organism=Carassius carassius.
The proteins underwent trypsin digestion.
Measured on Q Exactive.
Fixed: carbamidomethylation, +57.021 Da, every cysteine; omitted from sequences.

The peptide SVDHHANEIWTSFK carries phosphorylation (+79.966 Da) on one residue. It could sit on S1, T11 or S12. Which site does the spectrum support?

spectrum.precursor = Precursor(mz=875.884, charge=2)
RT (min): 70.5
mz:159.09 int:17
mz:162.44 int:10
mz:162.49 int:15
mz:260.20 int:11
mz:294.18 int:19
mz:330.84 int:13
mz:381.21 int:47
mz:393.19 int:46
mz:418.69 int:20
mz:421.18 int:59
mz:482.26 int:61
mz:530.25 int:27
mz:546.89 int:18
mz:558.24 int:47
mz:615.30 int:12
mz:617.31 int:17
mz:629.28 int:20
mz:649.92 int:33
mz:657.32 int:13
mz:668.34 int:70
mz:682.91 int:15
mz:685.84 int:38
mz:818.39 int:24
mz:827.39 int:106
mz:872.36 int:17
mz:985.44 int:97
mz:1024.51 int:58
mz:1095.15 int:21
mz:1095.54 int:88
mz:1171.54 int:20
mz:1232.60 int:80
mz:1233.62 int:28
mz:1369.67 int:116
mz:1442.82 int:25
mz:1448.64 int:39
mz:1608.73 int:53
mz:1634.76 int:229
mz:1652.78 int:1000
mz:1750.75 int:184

Position of the modification: S1. Written out: S(ph)VDHHANEIWTSFK. When tested against y9 at 1095.54, y10 at 1232.60 and y11 at 1369.67, the placement at S1 holds and the placement at T11 does not. Localization to S1 is in line with y9 at 1095.54, y10 at 1232.60 and y11 at 1369.67; localization to S12 is not.

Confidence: confident, 99%
Fragment matches: 159.09 (imm. W) | 294.18 (y2) | 381.21 (y3) | 421.18 (b4-H3PO4) | 482.26 (y4) | 558.24 (b5-H3PO4) | 629.28 (b6-H3PO4) | 668.34 (y5) | 872.36 (b8-H3PO4) | 985.44 (b9-H3PO4) | 1024.51 (y8) | 1095.54 (y9) | 1232.60 (y10) | 1369.67 (y11) | 1750.75 (precursor)